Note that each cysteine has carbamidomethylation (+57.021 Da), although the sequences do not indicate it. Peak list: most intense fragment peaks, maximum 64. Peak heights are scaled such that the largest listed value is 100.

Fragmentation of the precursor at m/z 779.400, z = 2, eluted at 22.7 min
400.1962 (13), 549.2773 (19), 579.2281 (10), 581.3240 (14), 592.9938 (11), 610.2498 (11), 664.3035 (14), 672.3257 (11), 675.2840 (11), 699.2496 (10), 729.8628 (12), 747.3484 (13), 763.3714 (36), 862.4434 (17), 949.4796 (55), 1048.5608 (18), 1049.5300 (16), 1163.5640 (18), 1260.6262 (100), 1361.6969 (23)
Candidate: VPTPDVSVVDLTCR 99%
Theoretical neutral mass: 1556.7868 Da | Bond coverage: 10 of 13 | Observed mass: 1556.785 Da | Stretches of unproven order: L11-R14
Fragment annotation:
549.2773  y4
664.3035  y5
763.3714  y6
862.4434  y7
949.4796  y8
1048.5608  y9
1163.5640  y10
1260.6262  y11
1361.6969  y12
729.8628  y13(2+)
672.3257  y12-H2O(2+)

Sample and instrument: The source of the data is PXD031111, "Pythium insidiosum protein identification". The sample material stems from Pythium sp. PV So7. Sample conditions: strain: Pi-S; material: cell-free culture filtrate; medium: Sabouraud dextrose broth; time: 7 days; treatment: 25 °C (ambient temperature). Digested with trypsin. The experiment used Bruker Daltonics micrOTOF series as its mass spectrometer.